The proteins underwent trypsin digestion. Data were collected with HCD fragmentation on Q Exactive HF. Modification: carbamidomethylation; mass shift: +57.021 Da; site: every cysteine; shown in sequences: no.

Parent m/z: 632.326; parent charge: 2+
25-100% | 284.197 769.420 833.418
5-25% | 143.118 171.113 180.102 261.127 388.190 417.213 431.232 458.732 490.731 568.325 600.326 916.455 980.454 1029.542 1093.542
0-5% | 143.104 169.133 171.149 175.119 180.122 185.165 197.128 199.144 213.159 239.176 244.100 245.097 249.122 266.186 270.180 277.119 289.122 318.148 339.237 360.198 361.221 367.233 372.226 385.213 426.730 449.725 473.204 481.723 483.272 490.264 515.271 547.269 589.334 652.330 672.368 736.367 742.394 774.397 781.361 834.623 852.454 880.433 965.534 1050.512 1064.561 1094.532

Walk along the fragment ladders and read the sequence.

Taking the precursor at m/z 632.326 with its charge of 2+, we get a neutral mass of 1262.637 Da.

From the C-terminus, the y series, with water plus one proton (19.018) as its origin:
y1 175.119: +156.101 = R
y3 361.221: +186.102 = possibly S + V
y4 490.264: +129.043 = E
y5 589.334: +99.070 = V
y6 736.367: +147.033 = M(+15.99)
y7 833.418: +97.051 = P
y8 980.454: +147.036 = M(+15.99)
y9 1093.542: +113.088 = L/I
From the final y ion to the whole peptide (MH+): 170.10 = possibly A + V, or G + L/I

b ions read from the N-terminal end; the starting point is a proton (1.007):
b2 171.113: +170.106 = possibly A + V, or G + L/I
b3 284.197: +113.084 = L/I
b4 431.232: +147.035 = M(+15.99)

These steps get as far as <gap 170.106>LM(ox)PM(ox)VE<gap 186.102>R, leaving the gaps open. L is written for L/I.

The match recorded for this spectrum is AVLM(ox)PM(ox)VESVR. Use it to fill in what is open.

AV weighs 170.106, for the gap of 170.106.
SV weighs 186.100, for the gap of 186.102.
The whole peptide comes to 1262.636 Da, against 1262.637 measured.

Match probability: 99%
Fragment matches:
- a2, 143.118
- b2, 171.113
- y1, 175.119
- internal-VL-28, 185.165
- internal-VL, 213.159
- internal-M(ox)P, 245.097
- internal-LM(ox), 261.127
- b3-18, 266.186
- b3, 284.197
- internal-VLM(ox), 360.198
- y3, 361.221
- b4-64, 367.233
- y7-64^2+, 385.213
- y7^2+, 417.213
- b4, 431.232
- y8-64^2+, 458.732
- internal-PM(ox)VE, 473.204
- y8-18^2+, 481.723
- y4, 490.264
- y8^2+, 490.731
- y9-64^2+, 515.271
- y9^2+, 547.269
- y5, 589.334
- parent-64^2+, 600.326
- y6-64, 672.368
- y6, 736.367
- y7-64, 769.420
- y7, 833.418
- y8-64, 916.455
- y8, 980.454
- y9-64, 1029.542
- y9, 1093.542